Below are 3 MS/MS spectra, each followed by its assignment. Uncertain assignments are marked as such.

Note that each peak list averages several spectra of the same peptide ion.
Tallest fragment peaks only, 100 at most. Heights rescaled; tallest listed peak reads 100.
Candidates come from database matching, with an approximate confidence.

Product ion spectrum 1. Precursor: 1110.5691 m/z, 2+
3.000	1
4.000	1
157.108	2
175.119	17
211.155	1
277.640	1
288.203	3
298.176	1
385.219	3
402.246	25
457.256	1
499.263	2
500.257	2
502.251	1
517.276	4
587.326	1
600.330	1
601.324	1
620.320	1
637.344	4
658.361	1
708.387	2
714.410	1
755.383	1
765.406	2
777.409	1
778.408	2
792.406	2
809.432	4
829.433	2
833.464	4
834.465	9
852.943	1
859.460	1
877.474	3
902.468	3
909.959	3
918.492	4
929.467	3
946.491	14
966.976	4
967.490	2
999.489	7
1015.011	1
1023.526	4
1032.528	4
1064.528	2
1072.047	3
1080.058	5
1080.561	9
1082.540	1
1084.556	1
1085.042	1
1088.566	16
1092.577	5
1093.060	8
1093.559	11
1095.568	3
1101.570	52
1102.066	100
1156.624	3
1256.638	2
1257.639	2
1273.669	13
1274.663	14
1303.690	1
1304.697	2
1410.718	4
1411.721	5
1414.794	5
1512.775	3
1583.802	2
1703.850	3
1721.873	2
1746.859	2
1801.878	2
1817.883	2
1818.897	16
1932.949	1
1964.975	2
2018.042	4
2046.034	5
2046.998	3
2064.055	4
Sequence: RVFAYATHPIFSGNAAN(deam)NLR (leaning, 80%) / RVFAYATHPIFSGN(deam)AANNLR (doubtful, 20%)
Localization is not certain.
Ion assignments, taking the likeliest candidate: y1-H2O 157.11, y1 175.12, y2 288.20, y3-NH3 385.22, y3 402.25, b4-NH3 457.26, y4-H2O 499.26, y4-NH3 500.26, y4 517.28, b5-NH3 620.32, b5 637.34, b6 708.39, y15(2+) 792.41, b7 809.43, b17(2+) 909.96, a8 918.49, b8-NH3 929.47, b8 946.49, b18(2+) 966.98, b18(2+)+i 967.49, b19-NH3(2+) 1015.01, b19(2+) 1023.53, y19(2+) 1032.53, y10 1064.53, p-H2O(2+) 1101.57, p-NH3(2+) 1102.07, b10 1156.62, y12-H2O 1256.64, y12-NH3 1257.64, y12 1274.66, b11 1303.69, b11+i 1304.70, y13 1411.72, y14 1512.78, y15 1583.80, b16 1703.85, y16 1746.86, b17-NH3 1801.88, y17 1817.88, b17 1818.90, b18 1932.95, y18 1964.98, a19 2018.04, b19 2046.03, y19-NH3 2047.00, y19 2064.06

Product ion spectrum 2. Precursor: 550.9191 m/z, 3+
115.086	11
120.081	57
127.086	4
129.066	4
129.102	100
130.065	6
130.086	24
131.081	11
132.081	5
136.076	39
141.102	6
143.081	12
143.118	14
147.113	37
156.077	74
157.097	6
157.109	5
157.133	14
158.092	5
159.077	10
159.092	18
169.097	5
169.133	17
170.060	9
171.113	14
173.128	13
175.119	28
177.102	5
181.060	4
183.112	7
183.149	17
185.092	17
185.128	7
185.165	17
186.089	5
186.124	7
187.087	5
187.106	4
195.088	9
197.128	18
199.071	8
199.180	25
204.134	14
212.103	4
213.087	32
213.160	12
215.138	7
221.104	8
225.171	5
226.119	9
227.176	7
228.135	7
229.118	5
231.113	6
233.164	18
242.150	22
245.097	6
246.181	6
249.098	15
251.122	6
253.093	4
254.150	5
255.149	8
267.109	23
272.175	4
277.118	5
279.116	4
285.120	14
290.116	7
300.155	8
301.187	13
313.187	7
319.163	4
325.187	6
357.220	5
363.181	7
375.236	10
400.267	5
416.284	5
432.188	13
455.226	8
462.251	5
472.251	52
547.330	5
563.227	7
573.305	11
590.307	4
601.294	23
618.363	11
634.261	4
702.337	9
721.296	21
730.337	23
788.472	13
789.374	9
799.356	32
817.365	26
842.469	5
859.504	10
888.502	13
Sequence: RISN(deam)EESISAMFEH (confident, 99%)
Ion assignments: Imm-F 120.08, b2-NH3(2+) 127.09, y1 156.08, y2-H2O 267.11, y2 285.12, SAM internal 290.12, b3 357.22, y3 432.19, b4-NH3 455.23, b4 472.25, y4 563.23, a5 573.31, b5 601.29, y5 634.26, a6 702.34, y6 721.30, b6 730.34, a7 789.37, b7-H2O 799.36, b7 817.37

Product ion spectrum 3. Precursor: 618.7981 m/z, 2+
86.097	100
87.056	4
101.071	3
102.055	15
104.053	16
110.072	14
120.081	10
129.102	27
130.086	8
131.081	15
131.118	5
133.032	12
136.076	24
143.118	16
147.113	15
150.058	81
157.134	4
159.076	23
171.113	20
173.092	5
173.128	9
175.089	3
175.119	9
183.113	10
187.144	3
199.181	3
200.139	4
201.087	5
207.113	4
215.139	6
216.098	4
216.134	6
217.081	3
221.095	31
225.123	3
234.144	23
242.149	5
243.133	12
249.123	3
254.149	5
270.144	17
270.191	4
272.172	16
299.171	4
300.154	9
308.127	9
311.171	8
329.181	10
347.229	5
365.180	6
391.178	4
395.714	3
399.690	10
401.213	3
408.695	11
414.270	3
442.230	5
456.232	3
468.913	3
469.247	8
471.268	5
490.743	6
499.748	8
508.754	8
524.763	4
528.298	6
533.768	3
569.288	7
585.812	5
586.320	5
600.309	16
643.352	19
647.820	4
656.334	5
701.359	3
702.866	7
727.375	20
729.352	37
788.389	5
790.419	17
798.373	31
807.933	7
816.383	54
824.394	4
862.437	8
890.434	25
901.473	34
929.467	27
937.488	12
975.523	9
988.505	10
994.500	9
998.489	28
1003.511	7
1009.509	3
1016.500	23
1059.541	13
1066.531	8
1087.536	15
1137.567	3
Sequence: RISNEESISAM (confident, 99%)
Ion assignments: Imm-L/I 86.10, Imm-N 87.06, Imm-E 102.06, Imm-M 104.05, SA-CO internal 131.08, y1 150.06, SA internal 159.08, ES internal 217.08, y2 221.10, b2 270.19, y3 308.13, b6(2+) 365.18, b7-H2O(2+) 399.69, b7(2+) 408.70, b8-H2O(2+) 456.23, b4 471.27, b9-H2O(2+) 499.75, b9(2+) 508.75, b5 600.31, a6 701.36, b6 729.35, a7 788.39, b7-H2O 798.37, b7 816.38, a8 901.47, b8 929.47, a9 988.51, b9-H2O 998.49, b9 1016.50, a10 1059.54, b10 1087.54

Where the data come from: Species of origin: Escherichia coli. The peptide ions were fragmented by HCD.